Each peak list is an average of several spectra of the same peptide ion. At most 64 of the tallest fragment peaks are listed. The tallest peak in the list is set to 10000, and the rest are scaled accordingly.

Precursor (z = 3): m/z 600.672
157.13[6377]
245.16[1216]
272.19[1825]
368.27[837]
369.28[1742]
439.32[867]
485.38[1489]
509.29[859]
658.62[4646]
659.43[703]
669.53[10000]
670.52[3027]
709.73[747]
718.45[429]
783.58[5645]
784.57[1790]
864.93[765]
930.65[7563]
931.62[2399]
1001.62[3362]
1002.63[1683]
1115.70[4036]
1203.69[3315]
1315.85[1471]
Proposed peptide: ASALAALSNAFNPSLKPK
Reliability: 90%
Mods: none
Calculated monoisotopic mass: 1798.9941 Da
Explained intensity: 74%
Backbone bonds with an ion: 7 of 17
Residues the ladder does not order: S2-A6, L7-S8, P13-K18
Matched peaks: y6 (669.53) | y8 (930.65) | y7 (783.58) | y12 2+ or b14 2+ (658.62) | y10 (1115.70) | y9 (1001.62) | y6 iso1 (670.52) | y8 iso1 (931.62) | y7 iso1 (784.57) | y9 iso1 (1002.63) | b6 or y4 (485.38) | y12 or b14 (1315.85) | y12 3+ (439.32) | b11 2+ (509.29) | y17 2+ (864.93)

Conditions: The sample under study is from Zea mays. The experiment used HCD for fragmentation. The fragment scans are low resolution (about ±0.5 m/z).